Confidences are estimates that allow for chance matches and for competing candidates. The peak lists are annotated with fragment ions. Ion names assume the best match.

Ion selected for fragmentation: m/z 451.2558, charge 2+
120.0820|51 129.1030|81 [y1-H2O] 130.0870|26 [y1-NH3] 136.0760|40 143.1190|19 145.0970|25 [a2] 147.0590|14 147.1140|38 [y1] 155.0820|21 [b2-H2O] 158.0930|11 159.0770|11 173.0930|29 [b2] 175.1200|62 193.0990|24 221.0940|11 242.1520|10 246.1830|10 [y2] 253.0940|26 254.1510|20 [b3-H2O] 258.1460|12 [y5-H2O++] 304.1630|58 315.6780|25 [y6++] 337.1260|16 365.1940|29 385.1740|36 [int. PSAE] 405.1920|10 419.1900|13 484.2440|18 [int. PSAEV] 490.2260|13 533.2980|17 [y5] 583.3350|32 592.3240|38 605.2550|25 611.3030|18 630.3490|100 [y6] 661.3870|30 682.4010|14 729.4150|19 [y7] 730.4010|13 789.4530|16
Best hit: ATVPSAEVK
Probability correct: 99%
Other candidates: none
Modified residues: none; Molecular formula: C39H68N10O14; Monoisotopic mass: 900.4916 Da; Precursor error: +6.0 ppm; Intensity explained: 44%; Bond coverage: 5 of 8; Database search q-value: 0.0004

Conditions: The biological material was derived from Arabidopsis thaliana. Recorded for this sample: strain: Col-0; genotype: wild type; material: seedlings (cotyledons); treatment: lincomycin; time: 6 days after sowing; extract: soluble protein fraction. Proteins were digested with trypsin. Which instrument? Q Exactive.